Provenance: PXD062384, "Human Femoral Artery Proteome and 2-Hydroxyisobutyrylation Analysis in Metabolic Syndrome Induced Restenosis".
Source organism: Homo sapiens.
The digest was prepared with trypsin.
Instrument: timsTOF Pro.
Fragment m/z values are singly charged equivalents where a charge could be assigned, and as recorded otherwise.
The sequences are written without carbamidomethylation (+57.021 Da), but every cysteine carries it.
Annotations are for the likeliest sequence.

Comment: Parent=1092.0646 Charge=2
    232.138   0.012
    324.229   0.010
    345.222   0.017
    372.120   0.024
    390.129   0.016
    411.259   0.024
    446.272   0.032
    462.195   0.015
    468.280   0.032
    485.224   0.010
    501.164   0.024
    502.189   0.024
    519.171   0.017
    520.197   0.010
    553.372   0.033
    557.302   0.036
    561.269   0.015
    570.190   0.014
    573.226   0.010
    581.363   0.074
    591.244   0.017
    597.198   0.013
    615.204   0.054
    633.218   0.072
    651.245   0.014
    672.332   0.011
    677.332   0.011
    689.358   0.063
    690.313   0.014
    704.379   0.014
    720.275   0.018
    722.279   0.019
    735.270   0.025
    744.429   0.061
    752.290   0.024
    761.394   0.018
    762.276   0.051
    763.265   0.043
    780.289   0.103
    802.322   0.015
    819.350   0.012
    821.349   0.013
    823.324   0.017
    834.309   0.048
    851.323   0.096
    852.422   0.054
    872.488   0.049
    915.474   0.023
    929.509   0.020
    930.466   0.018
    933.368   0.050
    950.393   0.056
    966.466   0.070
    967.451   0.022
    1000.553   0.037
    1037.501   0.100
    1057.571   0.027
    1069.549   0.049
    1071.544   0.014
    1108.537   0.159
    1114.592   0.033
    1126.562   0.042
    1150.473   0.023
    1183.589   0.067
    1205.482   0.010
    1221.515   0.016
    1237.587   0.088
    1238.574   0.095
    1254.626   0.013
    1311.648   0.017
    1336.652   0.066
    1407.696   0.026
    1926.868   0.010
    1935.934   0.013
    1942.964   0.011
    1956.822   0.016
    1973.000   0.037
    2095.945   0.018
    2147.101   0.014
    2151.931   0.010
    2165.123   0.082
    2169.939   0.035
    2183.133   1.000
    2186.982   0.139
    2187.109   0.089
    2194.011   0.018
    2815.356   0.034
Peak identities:
557.302  y6
704.379  y7 +F
761.394  y8 +G
915.474  y10 +PG
1069.549  y12 +PG
1126.562  y13 +G
1183.589  y14 +G
1254.626  y15 +A
1311.648  y16 +G
930.466  y21 2+
1973.000  y22 +I
324.229  b3 +PII
411.259  b4 +S
468.280  b5 +G
581.363  b6 +L
744.429  b7 +Y
872.488  b8 +Q
929.509  b9 +G
1000.553  b10 +A
1057.571  b11 +G
1114.592  b12 +G
1237.587  y15-NH3
553.372  a6
2183.133  precursor
Likeliest peptide: PIISGLYQGAGGPGPGGFGAQGPK (confidence 99%)
Molecular formula: C99H151N27O29
Monoisotopic mass: 2182.1171 Da
Error: -1.1 ppm
Share of listed intensity explained: 45%
Bonds covered: 15 of 23
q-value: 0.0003
Precursor neutral mass: 2182.115 Da